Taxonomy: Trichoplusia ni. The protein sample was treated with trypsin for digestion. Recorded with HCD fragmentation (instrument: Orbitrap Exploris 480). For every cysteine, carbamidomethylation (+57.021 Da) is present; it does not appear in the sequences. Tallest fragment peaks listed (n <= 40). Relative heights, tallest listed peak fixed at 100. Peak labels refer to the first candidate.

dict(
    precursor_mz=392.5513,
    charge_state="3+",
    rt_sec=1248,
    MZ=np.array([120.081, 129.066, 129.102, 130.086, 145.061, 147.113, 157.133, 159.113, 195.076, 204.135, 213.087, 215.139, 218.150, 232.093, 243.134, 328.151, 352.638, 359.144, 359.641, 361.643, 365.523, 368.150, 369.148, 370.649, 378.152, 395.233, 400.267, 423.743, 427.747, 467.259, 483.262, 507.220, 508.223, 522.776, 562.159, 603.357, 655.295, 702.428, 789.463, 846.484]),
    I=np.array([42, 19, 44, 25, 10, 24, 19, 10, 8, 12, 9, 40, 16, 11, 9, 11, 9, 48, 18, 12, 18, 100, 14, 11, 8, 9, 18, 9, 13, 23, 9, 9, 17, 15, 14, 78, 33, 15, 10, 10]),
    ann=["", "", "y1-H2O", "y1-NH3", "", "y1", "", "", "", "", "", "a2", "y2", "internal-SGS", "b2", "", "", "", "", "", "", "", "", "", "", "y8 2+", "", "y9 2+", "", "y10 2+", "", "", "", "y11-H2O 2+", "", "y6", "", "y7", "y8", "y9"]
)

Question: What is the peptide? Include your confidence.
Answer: LESGSVSARAAK (99%)